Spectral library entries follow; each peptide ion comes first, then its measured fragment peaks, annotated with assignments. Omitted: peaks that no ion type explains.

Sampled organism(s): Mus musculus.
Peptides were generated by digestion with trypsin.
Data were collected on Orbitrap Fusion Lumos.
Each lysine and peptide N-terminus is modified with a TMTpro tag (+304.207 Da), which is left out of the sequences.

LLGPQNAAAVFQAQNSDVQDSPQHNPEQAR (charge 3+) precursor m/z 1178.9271
120.081	82 [immonium F]
175.119	105 [y1]
226.118	104 [internal PQ]
246.156	71 [y2]
252.109	56 [internal HN]
276.134	74 [internal FQ]
305.215	120 [cleaved tag]
328.161	53 [internal QAQ]
340.162	67 [internal PQN]
374.214	69 [y3]
390.304	110 [a1]
418.298	423 [b1]
531.383	363 [b2]
582.283	70 [y10++]
588.404	419 [b3]
600.310	580 [y5]
697.330	62 [y6-NH3]
714.353	322 [y6]
813.515	166 [b5]
851.412	246 [y7]
927.560	333 [b6]
998.596	999 [b7]
1069.634	427 [b8]
1076.521	306 [y9]
1123.650	59 [b9-NH3]
1140.669	297 [b9]
1163.554	404 [y10]
1239.736	174 [b10]
1278.578	145 [y11]
1406.644	128 [y12]
How sure: 0.99

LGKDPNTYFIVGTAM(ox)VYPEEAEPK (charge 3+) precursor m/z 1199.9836
219.079	54 [internal AM(ox)]
305.214	79 [cleaved tag]
418.298	92 [b1]
427.184	51 [internal PEEA]
451.319	162 [y1]
548.372	999 [y2]
659.405	78 [y3-H2O]
677.417	103 [y3]
907.625	92 [b3]
999.567	102 [b13-NH3++]
1022.648	437 [b4]
1034.580	75 [b14-H2O++]
1103.591	377 [y7]
1266.660	124 [y8]
1334.798	111 [b7]
1479.833	65 [b8-H2O]
1497.859	178 [b8]
1644.923	446 [b9]
1758.006	243 [b10]
1857.072	156 [b11]
How sure: 0.99

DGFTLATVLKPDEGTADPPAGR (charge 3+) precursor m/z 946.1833
175.118	29 [y1]
305.213	54 [cleaved tag]
420.239	45 [b1]
477.263	13 [b2]
480.254	45 [y5-NH3]
497.281	999 [y5]
624.330	30 [b3]
725.376	39 [b4]
820.450	16 [b5-H2O]
838.457	26 [b5]
841.405	14 [y9]
909.493	41 [b6]
970.453	17 [y10]
992.533	17 [b7-H2O]
1010.538	39 [b7]
1091.595	19 [b8-H2O]
1109.615	17 [b8]
1170.625	59 [b17++]
1182.533	79 [y12]
1222.694	40 [b9]
1654.995	102 [b10]
How sure: 0.99

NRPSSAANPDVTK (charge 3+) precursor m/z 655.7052
185.091	34 [internal PS]
213.086	167 [internal PD]
288.182	38 [b2++]
305.214	145 [cleaved tag]
312.155	55 [internal PDV]
451.319	331 [y1]
552.366	535 [y2]
558.330	61 [b2-NH3]
575.356	66 [b2]
649.328	35 [b10-NH3++]
649.700	35 [precursor-H2O+++]
651.435	303 [y3]
766.462	155 [y4]
863.514	336 [y5]
889.516	91 [a6]
900.480	31 [b6-NH3]
917.508	71 [b6]
960.552	174 [a7]
971.520	63 [b7-NH3]
988.547	189 [b7]
1074.596	239 [a8]
1085.565	132 [b8-NH3]
1102.591	673 [b8]
1199.644	74 [b9]
1297.645	30 [b10-NH3]
1314.670	999 [b10]
1413.741	158 [b11]
1486.784	36 [a12]
1514.789	59 [b12]
How sure: 0.99